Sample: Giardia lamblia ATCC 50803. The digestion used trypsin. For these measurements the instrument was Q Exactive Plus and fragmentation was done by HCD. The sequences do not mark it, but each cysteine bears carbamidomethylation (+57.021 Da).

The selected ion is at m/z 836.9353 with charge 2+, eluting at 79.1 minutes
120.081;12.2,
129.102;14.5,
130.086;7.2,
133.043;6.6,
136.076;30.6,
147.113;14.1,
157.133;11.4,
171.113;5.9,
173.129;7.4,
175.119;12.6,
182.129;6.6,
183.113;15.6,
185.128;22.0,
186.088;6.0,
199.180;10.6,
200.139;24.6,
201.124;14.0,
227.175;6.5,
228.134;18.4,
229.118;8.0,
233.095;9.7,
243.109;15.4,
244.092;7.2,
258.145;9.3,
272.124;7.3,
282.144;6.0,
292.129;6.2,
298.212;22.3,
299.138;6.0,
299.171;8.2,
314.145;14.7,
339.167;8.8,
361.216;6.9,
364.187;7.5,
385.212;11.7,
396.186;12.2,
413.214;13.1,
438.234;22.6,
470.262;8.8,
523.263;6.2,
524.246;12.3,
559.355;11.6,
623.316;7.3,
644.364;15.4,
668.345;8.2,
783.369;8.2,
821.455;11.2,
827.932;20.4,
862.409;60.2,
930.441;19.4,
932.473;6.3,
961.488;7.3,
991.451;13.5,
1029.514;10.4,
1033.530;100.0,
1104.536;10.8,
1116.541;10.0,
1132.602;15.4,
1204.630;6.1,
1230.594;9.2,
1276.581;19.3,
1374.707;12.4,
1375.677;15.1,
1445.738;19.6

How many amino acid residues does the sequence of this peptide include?
A total of 16 residues.

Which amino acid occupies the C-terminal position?
R, arginine.

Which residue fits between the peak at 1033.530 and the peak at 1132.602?
The interval measures 99.072 and matches valine (V), residue mass 99.068.

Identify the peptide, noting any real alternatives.
QVAGGQVPDFDVLATR 0.99

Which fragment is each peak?
175.119,y1
559.355,y5
821.455,y7
1033.530,y9
1132.602,y10
1374.707,y13
1445.738,y14
228.134,b2
299.171,b3
413.214,b5
282.144,b3-NH3
339.167,b4-NH3
396.186,b5-NH3
523.263,b6-H2O
524.246,b6-NH3
623.316,b7-NH3
200.139,a2
827.932,prec-H2O²⁺
186.088,AGG internal
243.109,GGQ internal
314.145,AGGQ internal
120.081,Imm-F

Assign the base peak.
Peak m/z 1033.530 -> y9: the last 9 residues (PDFDVLATR), charge 1+.

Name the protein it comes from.
Uncharacterized protein (GL50803_0010882, A8BPD9, Giardia intestinalis), residues 54 to 69.

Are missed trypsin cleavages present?
Zero missed sites.